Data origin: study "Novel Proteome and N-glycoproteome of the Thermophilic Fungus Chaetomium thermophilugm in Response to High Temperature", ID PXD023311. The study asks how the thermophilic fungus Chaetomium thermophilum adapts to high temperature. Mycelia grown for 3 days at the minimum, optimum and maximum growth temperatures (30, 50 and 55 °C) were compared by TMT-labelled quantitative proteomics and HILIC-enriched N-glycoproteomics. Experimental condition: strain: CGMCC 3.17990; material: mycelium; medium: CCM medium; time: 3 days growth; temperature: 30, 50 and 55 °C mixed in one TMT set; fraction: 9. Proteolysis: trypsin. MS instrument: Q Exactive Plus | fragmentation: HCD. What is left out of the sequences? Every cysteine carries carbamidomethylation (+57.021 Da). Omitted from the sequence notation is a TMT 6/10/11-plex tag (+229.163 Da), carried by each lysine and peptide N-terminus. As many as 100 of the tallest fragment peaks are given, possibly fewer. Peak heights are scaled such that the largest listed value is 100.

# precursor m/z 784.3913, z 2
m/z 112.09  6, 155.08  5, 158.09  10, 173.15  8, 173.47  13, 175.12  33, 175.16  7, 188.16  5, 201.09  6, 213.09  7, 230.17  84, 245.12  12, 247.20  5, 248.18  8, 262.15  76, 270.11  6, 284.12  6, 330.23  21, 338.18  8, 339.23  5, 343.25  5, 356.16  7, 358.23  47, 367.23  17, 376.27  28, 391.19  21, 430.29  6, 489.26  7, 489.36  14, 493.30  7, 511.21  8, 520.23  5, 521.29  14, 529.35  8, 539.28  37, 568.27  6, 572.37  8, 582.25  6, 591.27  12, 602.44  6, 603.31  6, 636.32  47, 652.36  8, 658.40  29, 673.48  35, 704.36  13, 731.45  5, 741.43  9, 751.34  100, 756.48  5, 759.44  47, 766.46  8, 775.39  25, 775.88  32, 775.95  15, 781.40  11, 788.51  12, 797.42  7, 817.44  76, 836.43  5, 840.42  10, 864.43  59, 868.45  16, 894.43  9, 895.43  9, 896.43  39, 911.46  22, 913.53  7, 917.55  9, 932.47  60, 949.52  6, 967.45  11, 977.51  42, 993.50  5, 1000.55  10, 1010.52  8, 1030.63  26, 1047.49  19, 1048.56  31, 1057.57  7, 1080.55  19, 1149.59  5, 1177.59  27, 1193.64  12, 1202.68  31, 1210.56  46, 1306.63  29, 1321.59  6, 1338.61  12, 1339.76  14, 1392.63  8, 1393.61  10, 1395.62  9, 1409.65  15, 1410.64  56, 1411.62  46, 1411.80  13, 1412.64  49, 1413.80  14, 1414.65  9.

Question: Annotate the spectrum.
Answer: y(1) = 175.12, y(2) = 262.15, y(3) = 391.19, y(4) = 520.23, y(5) = 591.27, y(6) = 704.36, y(7) = 817.44, y(8) = 932.47, y(9) = 1047.49, y(10) = 1210.56, b(1) = 358.23, b(2) = 521.29, b(3) = 636.32, b(4) = 751.34, b(5) = 864.43, b(6) = 977.51, b(7) = 1048.56, b(8) = 1177.59, b(9) = 1306.63, y(1)-17 = 158.09, y(2)-17 = 245.12, a(1) = 330.23, a(2) = 493.30, a(5) = 836.43, a(6) = 949.52, a(8) = 1149.59, parent-18^2 = 775.39, parent-17^2 = 775.88, internal AE = 201.09, Imm-R-17 = 112.09, tag ion = 230.17

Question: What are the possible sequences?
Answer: QYDDILAEESR, 99%
Probable co-eluting peptide: HGDIEDALLK (2+), giving y(1) = 376.27, y(2) = 489.36, b(3) = 539.28, y(3) = 602.44, b(4) = 652.36, y(4) = 673.48, b(5) = 781.40, y(5) = 788.51, b(6) = 896.43, y(6) = 917.55, y(7) = 1030.63, b(8) = 1080.55, b(9) = 1193.64, y(9) = 1202.68